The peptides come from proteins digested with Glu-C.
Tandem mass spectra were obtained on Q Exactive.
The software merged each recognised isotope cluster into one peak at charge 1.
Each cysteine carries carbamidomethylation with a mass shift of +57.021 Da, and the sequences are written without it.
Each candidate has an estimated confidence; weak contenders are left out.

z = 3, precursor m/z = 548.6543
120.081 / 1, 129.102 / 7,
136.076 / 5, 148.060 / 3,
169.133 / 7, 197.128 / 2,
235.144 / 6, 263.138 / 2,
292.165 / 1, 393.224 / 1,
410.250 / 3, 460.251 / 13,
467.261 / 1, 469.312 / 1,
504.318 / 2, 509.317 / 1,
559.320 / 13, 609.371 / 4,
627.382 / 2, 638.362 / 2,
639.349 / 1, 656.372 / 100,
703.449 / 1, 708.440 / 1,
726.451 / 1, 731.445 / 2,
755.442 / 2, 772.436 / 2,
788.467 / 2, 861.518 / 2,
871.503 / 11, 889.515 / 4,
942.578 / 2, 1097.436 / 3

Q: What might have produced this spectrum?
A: VYKIGGIGTVPVGRVE
Estimated probability: 0.99

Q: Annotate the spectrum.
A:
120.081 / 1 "unassigned", 129.102 / 7 "unassigned",
136.076 / 5 "Y immonium", 148.060 / 3 "y1",
169.133 / 7 "int(VP-CO)", 197.128 / 2 "int(VP)",
235.144 / 6 "a2", 263.138 / 2 "b2",
292.165 / 1 "int(YK)", 393.224 / 1 "unassigned",
410.250 / 3 "int(PVGR)", 460.251 / 13 "y4",
467.261 / 1 "unassigned", 469.312 / 1 "unassigned",
504.318 / 2 "b4", 509.317 / 1 "int(PVGRV)",
559.320 / 13 "y5", 609.371 / 4 "unassigned",
627.382 / 2 "unassigned", 638.362 / 2 "y6-H2O",
639.349 / 1 "y6-NH3", 656.372 / 100 "y6",
703.449 / 1 "a7", 708.440 / 1 "unassigned",
726.451 / 1 "unassigned", 731.445 / 2 "b7",
755.442 / 2 "y7", 772.436 / 2 "unassigned",
788.467 / 2 "b8", 861.518 / 2 "a9",
871.503 / 11 "b9-H2O", 889.515 / 4 "b9",
942.578 / 2 "unassigned", 1097.436 / 3 "unassigned"

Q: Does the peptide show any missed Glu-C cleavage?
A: There are none.